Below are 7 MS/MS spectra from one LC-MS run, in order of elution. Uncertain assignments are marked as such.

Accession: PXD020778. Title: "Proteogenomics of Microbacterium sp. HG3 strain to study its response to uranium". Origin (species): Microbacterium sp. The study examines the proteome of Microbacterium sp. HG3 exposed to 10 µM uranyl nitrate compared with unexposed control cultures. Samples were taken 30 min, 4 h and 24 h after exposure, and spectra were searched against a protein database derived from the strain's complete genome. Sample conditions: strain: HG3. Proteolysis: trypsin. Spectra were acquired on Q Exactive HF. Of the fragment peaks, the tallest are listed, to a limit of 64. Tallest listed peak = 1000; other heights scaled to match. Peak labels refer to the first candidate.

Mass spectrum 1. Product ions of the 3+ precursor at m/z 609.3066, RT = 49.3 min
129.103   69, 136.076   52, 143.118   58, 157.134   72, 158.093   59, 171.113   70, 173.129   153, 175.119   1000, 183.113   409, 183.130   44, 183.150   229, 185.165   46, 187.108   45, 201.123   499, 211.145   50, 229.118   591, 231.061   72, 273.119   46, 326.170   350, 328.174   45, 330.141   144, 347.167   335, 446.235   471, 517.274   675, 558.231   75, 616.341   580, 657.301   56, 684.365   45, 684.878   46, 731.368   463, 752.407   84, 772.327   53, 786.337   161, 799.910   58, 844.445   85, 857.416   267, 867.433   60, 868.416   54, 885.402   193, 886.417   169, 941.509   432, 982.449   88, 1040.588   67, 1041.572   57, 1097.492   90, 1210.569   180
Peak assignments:
int. VA-CO: 143.12
y1-NH3: 158.09
int. VA: 171.11
y1: 175.12
int. PL-CO: 183.15
a2: 201.12
int. PL: 211.15
b2: 229.12
int. DD: 231.06
y2-NH3: 273.12
int. PLD: 326.17
int. GNR: 328.17
y3-NH3: 330.14
y3: 347.17
y4: 446.24
y5: 517.27
y6: 616.34
y13 2+: 684.37
y7: 731.37
b7: 786.34
y8: 844.45
a8: 857.42
b8: 885.40
y9: 941.51
b9: 982.45
b11: 1210.57
Peptide call: IDDN[+0.9840]GNRVPLDVAVGDR
Conf.: very likely, 90%
Modifications: deamidation on N4 | Mass error: +0.7 ppm | Residues whose order the peaks leave open: I1-D2, D3-N4, G5-R7, G15-D16

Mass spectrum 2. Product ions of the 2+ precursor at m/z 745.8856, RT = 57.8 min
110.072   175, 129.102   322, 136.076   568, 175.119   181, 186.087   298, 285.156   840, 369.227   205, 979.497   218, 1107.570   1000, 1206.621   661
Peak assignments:
immonium Y: 136.08
y1: 175.12
b2: 186.09
b3: 285.16
y3: 369.23
y9: 979.50
y11: 1107.57
y12: 1206.62
Peptide call: NAVVGAGYAAFTPPR
Conf.: very likely, 90%
Modifications: none | Mass error: -7.5 ppm | Residues whose order the peaks leave open: N1-A2, G5-A6, G7-T12

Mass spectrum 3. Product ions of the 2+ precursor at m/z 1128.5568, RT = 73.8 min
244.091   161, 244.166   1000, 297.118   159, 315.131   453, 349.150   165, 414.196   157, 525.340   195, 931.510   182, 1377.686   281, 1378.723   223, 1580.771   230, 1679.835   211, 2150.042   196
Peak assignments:
b2: 244.09
y2: 244.17
b3-H2O: 297.12
b3: 315.13
int. NAY: 349.15
y5: 525.34
y14: 1377.69
Peptide call: ENAYVVMASSSSVYGANPALPK as its M+1 isotope
Conf.: toss-up, 50%
Competing matches: ENAYVVMASSSSVYGAN[+0.9840]PALPK - long shot, 5%; another sequence or form - toss-up, 45%
The 1 Da shift has two readings: isotope or deamidation.

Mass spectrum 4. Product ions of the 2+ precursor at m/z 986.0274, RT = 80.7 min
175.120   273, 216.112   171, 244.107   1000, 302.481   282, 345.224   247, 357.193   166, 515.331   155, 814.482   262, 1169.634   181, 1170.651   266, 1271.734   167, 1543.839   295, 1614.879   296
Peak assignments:
y1: 175.12
a2: 216.11
b2: 244.11
y3: 345.22
b3: 357.19
y5: 515.33
y8: 814.48
Peptide call: GWIAGGGTTGQGLGLEAVAVR as its M+1 isotope
Conf.: likely, 70%
Competing matches: GWIAGGGTTGQ[+0.9840]GLGLEAVAVR - long shot, 15%
The 1 Da shift has two readings: isotope or deamidation.

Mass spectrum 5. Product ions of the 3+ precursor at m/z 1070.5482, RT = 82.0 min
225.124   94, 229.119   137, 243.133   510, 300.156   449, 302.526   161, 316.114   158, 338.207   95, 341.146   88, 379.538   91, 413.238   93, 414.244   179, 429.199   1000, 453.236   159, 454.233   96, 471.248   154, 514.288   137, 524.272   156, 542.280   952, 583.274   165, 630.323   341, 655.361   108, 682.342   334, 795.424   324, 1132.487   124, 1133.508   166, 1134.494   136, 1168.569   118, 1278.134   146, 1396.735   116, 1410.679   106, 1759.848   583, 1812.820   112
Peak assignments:
b2-H2O: 225.12
int. ID: 229.12
b2: 243.13
int. IDA: 300.16
b3-H2O: 338.21
int. PGAD: 341.15
int. IIDA: 413.24
y4: 414.24
int. ADLE: 429.20
b4-H2O: 453.24
b4: 471.25
a5: 514.29
b5-H2O: 524.27
b5: 542.28
int. PGADLE: 583.27
y6: 630.32
b6: 655.36
y14: 1410.68
y17: 1759.85
Peptide call: EIIDAIPGADLEVIPDHGHGTLISDSEPAAR as its M+1 isotope
Conf.: very likely, 90%
Modifications: none | Residues whose order the peaks leave open: E1-I2, I3-D4, P7-I14, P15-H17, G18-D25, S26-E27, P28-R31

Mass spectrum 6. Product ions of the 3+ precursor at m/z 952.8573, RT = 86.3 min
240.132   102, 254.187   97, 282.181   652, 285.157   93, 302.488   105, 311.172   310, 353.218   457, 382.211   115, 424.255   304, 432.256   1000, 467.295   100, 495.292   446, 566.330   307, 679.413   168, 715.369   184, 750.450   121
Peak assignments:
a3: 254.19
b3: 282.18
int. AAAA: 285.16
b4: 353.22
b5: 424.26
y4: 432.26
a6: 467.30
b6: 495.29
b7: 566.33
b8: 679.41
y7: 715.37
b9: 750.45
Peptide call: PAIAAAALALQGEAPGRIELVEPADGTVR
Conf.: very likely, 90%
Modifications: none | Mass error: -0.2 ppm | Residues whose order the peaks leave open: P1-I3, L10-E22, P23-D25, G26-R29

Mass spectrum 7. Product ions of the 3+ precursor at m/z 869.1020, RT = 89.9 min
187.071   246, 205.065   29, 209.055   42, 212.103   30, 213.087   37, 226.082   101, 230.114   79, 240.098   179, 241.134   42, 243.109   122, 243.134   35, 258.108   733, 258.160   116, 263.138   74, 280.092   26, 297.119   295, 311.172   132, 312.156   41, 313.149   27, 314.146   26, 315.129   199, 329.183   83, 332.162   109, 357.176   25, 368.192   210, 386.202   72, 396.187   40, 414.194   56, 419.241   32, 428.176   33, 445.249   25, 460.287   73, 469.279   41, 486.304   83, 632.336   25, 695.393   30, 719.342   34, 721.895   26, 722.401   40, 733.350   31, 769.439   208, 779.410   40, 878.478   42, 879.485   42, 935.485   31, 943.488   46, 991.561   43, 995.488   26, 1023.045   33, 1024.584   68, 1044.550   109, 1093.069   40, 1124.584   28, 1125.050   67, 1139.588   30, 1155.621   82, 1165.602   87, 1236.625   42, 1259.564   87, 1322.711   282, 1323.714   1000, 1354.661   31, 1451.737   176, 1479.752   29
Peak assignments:
b2: 187.07
a3: 230.11
b3-H2O: 240.10
b3: 258.11
a4: 329.18
b4: 357.18
a5: 386.20
b5-H2O: 396.19
b5: 414.19
y4-NH3: 469.28
y4: 486.30
y12 2+: 721.90
y12 2+ isotope: 722.40
y6: 769.44
y13 2+: 779.41
y9: 1024.58
y20 2+: 1125.05
Peptide call: ADAVGM[+15.9949]N[+0.9840]GTLTDFRDGVVPWPTLR
Conf.: toss-up, 50%
Competing matches: ADAVGM[+15.9949]NGTLTDFRDGVVPWPTLR as its M+1 isotope - toss-up, 40%
The 1 Da shift has two readings: isotope or deamidation.